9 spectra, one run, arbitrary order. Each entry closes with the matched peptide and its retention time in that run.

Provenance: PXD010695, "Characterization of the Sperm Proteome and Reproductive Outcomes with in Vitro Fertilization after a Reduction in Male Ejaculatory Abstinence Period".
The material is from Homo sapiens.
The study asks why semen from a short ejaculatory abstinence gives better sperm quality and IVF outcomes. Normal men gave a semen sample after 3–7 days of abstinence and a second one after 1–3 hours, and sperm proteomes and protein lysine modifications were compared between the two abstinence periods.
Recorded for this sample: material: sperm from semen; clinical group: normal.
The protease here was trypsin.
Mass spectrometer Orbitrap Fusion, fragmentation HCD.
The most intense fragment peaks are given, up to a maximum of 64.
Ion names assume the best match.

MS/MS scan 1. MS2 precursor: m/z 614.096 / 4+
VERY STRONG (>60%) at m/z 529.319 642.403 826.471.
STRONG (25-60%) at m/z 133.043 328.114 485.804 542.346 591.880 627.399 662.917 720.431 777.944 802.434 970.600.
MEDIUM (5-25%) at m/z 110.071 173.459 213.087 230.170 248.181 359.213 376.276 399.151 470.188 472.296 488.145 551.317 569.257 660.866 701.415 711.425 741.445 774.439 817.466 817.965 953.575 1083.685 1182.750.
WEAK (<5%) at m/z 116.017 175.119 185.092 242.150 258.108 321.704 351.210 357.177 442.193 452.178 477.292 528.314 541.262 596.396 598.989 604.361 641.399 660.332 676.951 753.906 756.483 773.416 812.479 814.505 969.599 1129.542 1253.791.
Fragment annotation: {"175.119": "y1", "970.600": "y6", "485.804": "y6 2+", "1083.685": "y7", "542.346": "y7 2+", "1182.750": "y8", "591.880": "y8 2+", "1253.791": "y9", "627.399": "y9 2+", "662.917": "y10 2+", "720.431": "y11 2+", "777.944": "y12 2+", "826.471": "y13 2+", "551.317": "y13 3+", "359.213": "b1", "472.296": "b2", "529.319": "b3", "642.403": "b4", "802.434": "b5", "1129.542": "b8", "953.575": "y6-NH3", "477.292": "y6-NH3 2+", "711.425": "y11-H2O 2+", "817.466": "y13-H2O 2+", "817.965": "y13-NH3 2+", "774.439": "a5", "185.092": "PD-CO internal", "213.087": "PD internal", "242.150": "AAV internal", "258.108": "DAA internal", "328.114": "PDD internal", "357.177": "DAAV internal", "399.151": "PDDA internal", "470.188": "PDDAA internal", "488.145": "C(+57.02)PDD internal", "569.257": "PDDAAV internal", "133.043": "Imm-C(cam)", "230.170": "tag ion"}
Possible sequences:
* (+229.16)-ELGIC(+57.02)PDDAAVIPIK(+229.16)NNR, confident
Recorded at 25.9 min

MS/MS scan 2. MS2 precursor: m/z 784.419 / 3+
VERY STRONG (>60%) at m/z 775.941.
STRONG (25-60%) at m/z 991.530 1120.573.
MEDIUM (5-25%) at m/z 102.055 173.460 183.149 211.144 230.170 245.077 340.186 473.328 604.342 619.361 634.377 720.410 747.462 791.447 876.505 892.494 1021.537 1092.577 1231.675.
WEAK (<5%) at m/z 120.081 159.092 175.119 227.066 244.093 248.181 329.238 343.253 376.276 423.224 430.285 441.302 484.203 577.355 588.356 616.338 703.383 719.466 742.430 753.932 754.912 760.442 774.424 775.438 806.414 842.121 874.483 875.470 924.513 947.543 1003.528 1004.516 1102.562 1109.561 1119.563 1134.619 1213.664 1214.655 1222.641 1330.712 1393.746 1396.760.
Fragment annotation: {"619.361": "y3", "720.410": "y4", "791.447": "y5", "892.494": "y6", "1021.537": "y7", "1134.619": "y8", "1231.675": "y9", "616.338": "y9 2+", "343.253": "b1", "430.285": "b2", "577.355": "b3", "634.377": "b4", "747.462": "b5", "876.505": "b6", "991.530": "b7", "1120.573": "b8", "1330.712": "b10", "244.093": "y2-H2O", "245.077": "y2-NH3", "703.383": "y4-NH3", "774.424": "y5-NH3", "874.483": "y6-H2O", "875.470": "y6-NH3", "1003.528": "y7-H2O", "1004.516": "y7-NH3", "1213.664": "y9-H2O", "1214.655": "y9-NH3", "1102.562": "b8-H2O", "719.466": "a5", "1092.577": "a8", "183.149": "PL-CO internal", "211.144": "PL internal", "340.186": "EPL internal", "588.356": "TK(+229.16)E internal", "102.055": "Imm-E", "120.081": "Imm-F", "230.170": "tag ion"}
Possible sequences:
* (+229.16)-LSFGLEDEPLETATK(+229.16)EN, confident
Recorded at 30.9 min

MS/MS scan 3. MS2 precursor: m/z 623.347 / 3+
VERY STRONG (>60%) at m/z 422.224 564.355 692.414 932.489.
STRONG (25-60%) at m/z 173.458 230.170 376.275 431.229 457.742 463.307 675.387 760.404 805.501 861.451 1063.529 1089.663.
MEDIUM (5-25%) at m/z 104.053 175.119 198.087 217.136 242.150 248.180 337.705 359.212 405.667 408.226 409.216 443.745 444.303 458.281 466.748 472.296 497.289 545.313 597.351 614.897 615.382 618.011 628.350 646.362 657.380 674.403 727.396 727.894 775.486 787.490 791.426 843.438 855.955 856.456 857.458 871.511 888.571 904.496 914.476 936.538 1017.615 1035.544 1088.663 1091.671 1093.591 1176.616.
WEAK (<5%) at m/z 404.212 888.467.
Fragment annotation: {"376.275": "y1", "463.307": "y2", "564.355": "y3", "692.414": "y4", "805.501": "y5", "936.538": "y6", "359.212": "b1", "458.281": "b2", "545.313": "b3", "646.362": "b4", "760.404": "b5", "861.451": "b6", "932.489": "b7", "1063.529": "b8", "1176.616": "b9", "674.403": "y4-H2O", "675.387": "y4-NH3", "337.705": "y4-H2O 2+", "787.490": "y5-H2O", "628.350": "b4-H2O", "843.438": "b6-H2O", "914.476": "b7-H2O", "904.496": "a7", "242.150": "IQ internal", "104.053": "Imm-M", "230.170": "tag ion"}
Possible sequences:
* (+229.16)-EVSTNTAMIQTSK(+229.16), confident
Probable second peptide in the scan: (+229.16)-ELANTIK(+229.16), charge 2, m/z 623.89; its peaks: b2 472.296, b4 657.380, y5 775.486, b6 871.511, y6 888.571
Recorded at 19.8 min

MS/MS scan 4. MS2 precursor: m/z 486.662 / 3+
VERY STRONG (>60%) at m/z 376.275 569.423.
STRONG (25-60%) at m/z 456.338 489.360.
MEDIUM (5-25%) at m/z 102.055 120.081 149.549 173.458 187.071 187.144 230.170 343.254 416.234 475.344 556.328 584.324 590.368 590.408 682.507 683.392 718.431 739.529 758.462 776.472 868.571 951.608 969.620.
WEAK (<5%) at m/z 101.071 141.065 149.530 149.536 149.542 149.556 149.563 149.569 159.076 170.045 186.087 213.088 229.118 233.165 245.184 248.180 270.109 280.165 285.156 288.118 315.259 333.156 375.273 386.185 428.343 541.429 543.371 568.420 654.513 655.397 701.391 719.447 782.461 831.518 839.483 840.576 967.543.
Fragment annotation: {"376.275": "y1", "489.360": "y2", "245.184": "y2 2+", "590.408": "y3", "719.447": "y4", "776.472": "y5", "343.254": "b1", "456.338": "b2", "569.423": "b3", "682.507": "b4", "739.529": "b5", "868.571": "b6", "969.620": "b7", "758.462": "y5-H2O", "951.608": "b7-H2O", "315.259": "a1", "428.343": "a2", "541.429": "a3", "654.513": "a4", "840.576": "a6", "159.076": "GE-CO internal", "187.071": "GE internal", "270.109": "GET-H2O internal", "288.118": "GET internal", "102.055": "Imm-E", "230.170": "tag ion"}
Possible sequences:
* (+229.16)-LILIGETIK(+229.16), confident
Recorded at 32.7 min

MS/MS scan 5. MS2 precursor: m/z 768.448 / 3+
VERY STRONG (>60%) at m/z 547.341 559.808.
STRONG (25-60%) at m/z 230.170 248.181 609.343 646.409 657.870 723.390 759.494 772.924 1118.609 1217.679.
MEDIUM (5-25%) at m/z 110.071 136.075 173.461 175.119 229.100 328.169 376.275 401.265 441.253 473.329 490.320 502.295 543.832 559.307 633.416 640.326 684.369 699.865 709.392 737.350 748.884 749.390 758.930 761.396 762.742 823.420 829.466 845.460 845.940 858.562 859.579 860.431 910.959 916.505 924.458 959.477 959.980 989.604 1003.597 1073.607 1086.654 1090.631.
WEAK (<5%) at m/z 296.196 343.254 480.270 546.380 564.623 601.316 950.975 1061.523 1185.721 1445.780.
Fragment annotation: {"376.275": "y1", "490.320": "y2", "547.341": "y3", "646.409": "y4", "759.494": "y5", "858.562": "y6", "989.604": "y7", "1086.654": "y8", "543.832": "y8 2+", "1185.721": "y9", "401.265": "b3 2+", "502.295": "b5 2+", "1118.609": "b6", "559.808": "b6 2+", "1217.679": "b7", "609.343": "b7 2+", "657.870": "b8 2+", "1445.780": "b9", "723.390": "b9 2+", "772.924": "b10 2+", "829.466": "b11 2+", "229.100": "PM internal", "328.169": "VPM internal", "441.253": "PMVL internal", "230.170": "tag ion"}
Possible sequences:
* (+229.16)-VK(+229.16)DSDDVPMVLVGNK(+229.16), confident
Recorded at 25.9 min

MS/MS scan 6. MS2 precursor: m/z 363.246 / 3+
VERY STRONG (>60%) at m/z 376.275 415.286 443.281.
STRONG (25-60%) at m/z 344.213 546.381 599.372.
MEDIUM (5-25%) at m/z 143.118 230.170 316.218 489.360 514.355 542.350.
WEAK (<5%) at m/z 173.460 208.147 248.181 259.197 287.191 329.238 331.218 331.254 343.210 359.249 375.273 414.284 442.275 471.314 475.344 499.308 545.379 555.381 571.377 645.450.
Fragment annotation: {"376.275": "y1", "489.360": "y2", "546.381": "y3", "645.450": "y4", "287.191": "b1", "344.213": "b2", "443.281": "b3", "542.350": "b4", "599.372": "b5", "359.249": "y1-NH3", "259.197": "a1", "316.218": "a2", "415.286": "a3", "514.355": "a4", "571.377": "a5", "230.170": "tag ion"}
Possible sequences:
* (+229.16)-GGVVGIK(+229.16), confident
Recorded at 19.1 min

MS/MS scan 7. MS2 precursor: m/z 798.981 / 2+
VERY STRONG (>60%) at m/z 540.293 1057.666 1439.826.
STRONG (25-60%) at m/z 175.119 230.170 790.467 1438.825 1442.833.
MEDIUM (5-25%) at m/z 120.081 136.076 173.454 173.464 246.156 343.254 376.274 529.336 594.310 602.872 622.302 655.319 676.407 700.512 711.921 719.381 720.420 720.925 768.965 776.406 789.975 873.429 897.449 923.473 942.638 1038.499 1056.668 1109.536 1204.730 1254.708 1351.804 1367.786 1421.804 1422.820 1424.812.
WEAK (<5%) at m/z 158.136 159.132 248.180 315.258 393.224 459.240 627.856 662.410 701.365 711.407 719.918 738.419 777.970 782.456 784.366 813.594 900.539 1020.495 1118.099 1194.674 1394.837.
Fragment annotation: {"175.119": "y1", "246.156": "y2", "393.224": "y3", "540.293": "y4", "655.319": "y5", "784.366": "y6", "897.449": "y7", "1254.708": "y8", "627.856": "y8 2+", "343.254": "b1", "700.512": "b2", "813.594": "b3", "942.638": "b4", "1057.666": "b5", "529.336": "b5 2+", "1204.730": "b6", "602.872": "b6 2+", "1351.804": "b7", "676.407": "b7 2+", "711.921": "b8 2+", "315.258": "a1", "789.975": "precursor-H2O 2+", "790.467": "precursor-NH3 2+", "120.081": "Imm-F", "230.170": "tag ion"}
Possible sequences:
* (+229.16)-LK(+229.16)LEDFFAR, confident
Recorded at 31.2 min

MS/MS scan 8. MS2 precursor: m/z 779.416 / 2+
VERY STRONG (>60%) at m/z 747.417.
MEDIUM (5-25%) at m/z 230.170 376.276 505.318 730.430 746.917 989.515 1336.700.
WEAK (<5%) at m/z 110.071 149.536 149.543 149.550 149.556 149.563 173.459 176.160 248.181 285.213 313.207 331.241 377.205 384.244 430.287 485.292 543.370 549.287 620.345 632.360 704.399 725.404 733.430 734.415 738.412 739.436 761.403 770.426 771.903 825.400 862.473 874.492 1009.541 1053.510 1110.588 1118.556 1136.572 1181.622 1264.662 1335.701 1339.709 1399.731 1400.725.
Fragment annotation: {"376.276": "y1", "505.318": "y2", "620.345": "y3", "733.430": "y4", "862.473": "y5", "1009.541": "y6", "1110.588": "y7", "1181.622": "y8", "377.205": "b1", "549.287": "b3", "825.400": "b5", "1053.510": "b7", "384.244": "b2-CH4SO", "485.292": "b3-CH4SO", "632.360": "b4-CH4SO", "761.403": "b5-CH4SO", "874.492": "b6-CH4SO", "989.515": "b7-CH4SO", "1118.556": "b8-CH4SO", "747.417": "precursor-CH4SO 2+", "230.170": "tag ion"}
Possible sequences:
* (+229.16)-M(+15.99)ATFEIDEK(+229.16), confident
Recorded at 22.9 min

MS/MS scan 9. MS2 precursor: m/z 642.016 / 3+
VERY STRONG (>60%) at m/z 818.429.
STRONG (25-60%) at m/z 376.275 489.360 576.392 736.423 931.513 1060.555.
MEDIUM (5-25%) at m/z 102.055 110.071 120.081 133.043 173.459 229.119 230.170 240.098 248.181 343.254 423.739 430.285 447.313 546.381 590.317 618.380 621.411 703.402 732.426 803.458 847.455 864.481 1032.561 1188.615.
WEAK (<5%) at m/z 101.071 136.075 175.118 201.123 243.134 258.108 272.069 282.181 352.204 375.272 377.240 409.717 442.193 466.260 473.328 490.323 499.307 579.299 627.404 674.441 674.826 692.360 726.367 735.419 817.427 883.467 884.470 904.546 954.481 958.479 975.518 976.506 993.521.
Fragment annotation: {"376.275": "y1", "489.360": "y2", "576.392": "y3", "736.423": "y4", "864.481": "y5", "993.521": "y6", "343.254": "b1", "430.285": "b2", "590.317": "b3", "703.402": "b4", "818.429": "b5", "931.513": "b6", "1060.555": "b7", "1188.615": "b8", "847.455": "y5-NH3", "423.739": "y5-H2O 2+", "975.518": "y6-H2O", "976.506": "y6-NH3", "1032.561": "a7", "201.123": "SL internal", "229.119": "LD internal", "240.098": "EQ-H2O internal", "243.134": "LE internal", "258.108": "EQ internal", "101.071": "Imm-Q", "102.055": "Imm-E", "133.043": "Imm-C(cam)", "230.170": "tag ion"}
Possible sequences:
* (+229.16)-LSC(+57.02)LDLEQC(+57.02)SLK(+229.16), confident
Recorded at 28.5 min